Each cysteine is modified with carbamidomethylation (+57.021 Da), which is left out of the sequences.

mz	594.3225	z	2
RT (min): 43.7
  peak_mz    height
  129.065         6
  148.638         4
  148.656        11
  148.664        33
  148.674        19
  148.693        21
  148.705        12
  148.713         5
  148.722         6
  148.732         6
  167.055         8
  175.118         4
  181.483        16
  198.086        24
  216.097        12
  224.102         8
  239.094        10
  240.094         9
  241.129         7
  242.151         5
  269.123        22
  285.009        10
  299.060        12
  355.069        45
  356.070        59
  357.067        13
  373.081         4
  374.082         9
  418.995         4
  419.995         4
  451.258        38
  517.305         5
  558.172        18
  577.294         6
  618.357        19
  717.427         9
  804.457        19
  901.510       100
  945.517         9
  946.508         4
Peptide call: GASAPSVTSAALR
P(correct): 99%
Formula: C49H86N16O18
Share of listed intensity explained: 41%
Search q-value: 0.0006
From protein: Aflatoxin B1 aldehyde reductase member 2 (AKR7A2, O43488)
Measured neutral mass: 1186.630 Da
Order not shown by the fragments: G1-A2, S9-L12
Explained peaks: b2 at 129.07, y1 at 175.12, b3-H2O at 198.09, b3 at 216.10, b4-H2O at 269.12, y9 2+ at 451.26, y5 at 517.31, y6 at 618.36, y7 at 717.43, y8 at 804.46, y9 at 901.51

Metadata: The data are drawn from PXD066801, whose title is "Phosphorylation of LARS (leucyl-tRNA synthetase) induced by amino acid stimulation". Species: Homo sapiens. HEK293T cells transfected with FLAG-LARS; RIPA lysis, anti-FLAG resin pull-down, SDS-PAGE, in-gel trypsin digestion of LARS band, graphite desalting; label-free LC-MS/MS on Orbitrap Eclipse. Conditions of this sample: strain: HEK293T; material: cells; genotype: overexpression of FLAG-tagged LARS; extract: anti-FLAG affinity purification, in-gel digest of LARS band. enzyme=trypsin. MS used: Orbitrap Eclipse.